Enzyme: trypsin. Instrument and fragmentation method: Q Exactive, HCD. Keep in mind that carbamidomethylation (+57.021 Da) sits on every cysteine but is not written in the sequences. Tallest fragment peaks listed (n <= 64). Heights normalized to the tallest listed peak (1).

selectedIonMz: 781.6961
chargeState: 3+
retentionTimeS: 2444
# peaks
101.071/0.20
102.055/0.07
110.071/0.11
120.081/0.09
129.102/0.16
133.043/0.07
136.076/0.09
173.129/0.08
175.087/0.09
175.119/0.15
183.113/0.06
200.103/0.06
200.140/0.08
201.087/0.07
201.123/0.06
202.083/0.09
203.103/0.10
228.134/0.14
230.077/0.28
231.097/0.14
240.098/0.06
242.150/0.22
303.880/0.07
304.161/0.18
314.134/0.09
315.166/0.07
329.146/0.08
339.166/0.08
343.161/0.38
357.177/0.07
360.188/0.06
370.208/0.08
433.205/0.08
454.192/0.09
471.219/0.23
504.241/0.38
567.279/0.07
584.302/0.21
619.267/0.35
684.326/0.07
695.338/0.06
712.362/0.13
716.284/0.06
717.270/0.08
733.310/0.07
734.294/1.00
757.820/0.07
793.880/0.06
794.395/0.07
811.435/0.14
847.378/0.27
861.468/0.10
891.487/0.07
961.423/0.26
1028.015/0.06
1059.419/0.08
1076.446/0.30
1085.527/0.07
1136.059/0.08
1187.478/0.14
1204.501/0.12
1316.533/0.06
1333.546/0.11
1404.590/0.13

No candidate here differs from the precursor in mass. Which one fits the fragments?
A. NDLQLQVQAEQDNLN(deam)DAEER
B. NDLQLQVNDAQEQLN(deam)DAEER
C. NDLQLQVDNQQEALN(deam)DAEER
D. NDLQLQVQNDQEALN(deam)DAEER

A
Matched b and y ions by option: 18 for A, 13 for B, 13 for C and 14 for D.

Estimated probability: 98%
Ions assigned: 734.294 (y6) | 343.161 (b3) | 504.241 (y4) | 619.267 (y5) | 1076.446 (y9) | 230.077 (b2) | 847.378 (y7) | 961.423 (y8) | 471.219 (b4) | 242.150 (LQ internal) | 584.302 (b5) | 101.071 (imm. Q) | 304.161 (y2) | 175.119 (y1) | 1187.478 (y10-NH3) | 228.134 (QV internal) | 811.435 (b7) | 712.362 (b6) | 1404.590 (y12) | 1204.501 (y10) | 1333.546 (y11) | 454.192 (b4-NH3) | 202.083 (a2) | 200.140 (QV-CO internal) | 1059.419 (y9-NH3) | 370.208 (QLQ internal) | 433.205 (y3) | 717.270 (y6-NH3) | 329.146 (QAE internal) | 357.177 (DLQ internal) | 315.166 (a3) | 201.087 (AE internal) | 794.395 (b7-NH3) | 102.055 (imm. E) | 757.820 (y13-H2O 2+) | 567.279 (b5-NH3) | 695.338 (b6-NH3) | 716.284 (y6-H2O) | 200.103 (QA internal) | 1316.533 (y11-NH3)